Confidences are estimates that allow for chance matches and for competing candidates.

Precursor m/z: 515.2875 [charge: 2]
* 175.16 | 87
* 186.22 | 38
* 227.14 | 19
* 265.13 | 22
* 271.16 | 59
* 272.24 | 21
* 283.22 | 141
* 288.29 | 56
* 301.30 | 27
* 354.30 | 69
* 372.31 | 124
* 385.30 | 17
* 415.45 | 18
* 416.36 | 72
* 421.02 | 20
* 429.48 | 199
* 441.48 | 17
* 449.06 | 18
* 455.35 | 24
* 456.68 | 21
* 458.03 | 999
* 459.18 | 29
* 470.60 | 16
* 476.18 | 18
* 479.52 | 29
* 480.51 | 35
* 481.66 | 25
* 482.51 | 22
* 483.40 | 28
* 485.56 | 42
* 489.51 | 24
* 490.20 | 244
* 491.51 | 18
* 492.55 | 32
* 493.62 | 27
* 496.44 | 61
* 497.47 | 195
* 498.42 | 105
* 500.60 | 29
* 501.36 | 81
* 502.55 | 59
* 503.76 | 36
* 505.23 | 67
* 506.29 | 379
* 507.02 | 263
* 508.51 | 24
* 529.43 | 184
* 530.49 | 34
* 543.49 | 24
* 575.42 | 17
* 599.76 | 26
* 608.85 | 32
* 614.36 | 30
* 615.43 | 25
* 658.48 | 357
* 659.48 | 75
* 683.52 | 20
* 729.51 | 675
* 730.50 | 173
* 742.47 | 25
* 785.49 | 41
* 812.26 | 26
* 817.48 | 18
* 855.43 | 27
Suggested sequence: DGKAELQIR
Assignment confidence: almost certain, 99%
Alternatives: none found
Chemical formula: C43H76N14O15; Precursor error: -1.0 ppm; Intensity explained: 66%; Backbone bonds with an ion: 8 of 8; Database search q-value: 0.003; Protein: Transglutaminase-like domain-containing protein (A0A8W8ILL9); Residues: 1006-1014; Measured neutral mass: 1028.560 Da
Ion assignments: {"458.03": "y8^2+", "729.51": "y6", "506.29": "precursor-H2O^2+", "658.48": "y5", "429.48": "y7^2+", "529.43": "y4", "730.50": "y6 13C", "283.22": "b3-H2O", "372.31": "b4", "175.16": "y1", "501.36": "b5", "659.48": "y5 13C", "416.36": "y3", "354.30": "b4-H2O", "288.29": "y2", "530.49": "y4 13C", "614.36": "b6", "483.40": "b5-H2O", "301.30": "b3", "742.47": "b7"}

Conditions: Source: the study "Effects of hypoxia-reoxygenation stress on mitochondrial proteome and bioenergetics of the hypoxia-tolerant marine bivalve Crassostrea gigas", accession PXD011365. The biological material was derived from Magallana gigas. Recorded for this sample: material: gill mitochondria. Proteolytic enzyme: trypsin. The spectra were recorded with CID fragmentation. MS2 resolution: low (0.5 m/z tolerance).